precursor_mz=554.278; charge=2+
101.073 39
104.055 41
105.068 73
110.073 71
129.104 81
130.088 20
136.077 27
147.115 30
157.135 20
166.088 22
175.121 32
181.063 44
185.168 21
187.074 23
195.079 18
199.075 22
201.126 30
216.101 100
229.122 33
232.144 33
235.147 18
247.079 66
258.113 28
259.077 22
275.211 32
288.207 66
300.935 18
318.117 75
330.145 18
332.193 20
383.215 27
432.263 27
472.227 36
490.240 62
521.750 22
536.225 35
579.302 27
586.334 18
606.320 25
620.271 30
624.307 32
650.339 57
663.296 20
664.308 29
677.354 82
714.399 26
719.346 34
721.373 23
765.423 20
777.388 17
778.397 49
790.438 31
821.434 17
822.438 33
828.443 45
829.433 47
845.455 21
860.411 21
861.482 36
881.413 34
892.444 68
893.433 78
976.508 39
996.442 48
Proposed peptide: MN[Deamidated]ALAESDKK
Confidence: confident
Modifications: deamidation on N2
Monoisotopic mass: 1106.5278 Da
Explained intensity: 24%
Bond coverage: 7 of 9
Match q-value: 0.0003
Observed mass: 1106.541 Da
Fragment assignments:
147.115,y(1)
275.211,y(2)
606.320,y(5)
677.354,y(6)
790.438,y(7)
861.482,y(8)
976.508,y(9)
247.079,b(2)
318.117,b(3)
129.104,y(1)-H2O
130.088,y(1)-NH3
104.055,imm. M

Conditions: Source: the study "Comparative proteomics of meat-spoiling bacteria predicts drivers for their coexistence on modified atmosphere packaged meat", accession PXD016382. Experimental condition: material: bacterial cells; medium: meat simulation medium; time: exponential growth phase. Digested with trypsin. Instrument: Q Exactive HF-X; fragmentation: HCD.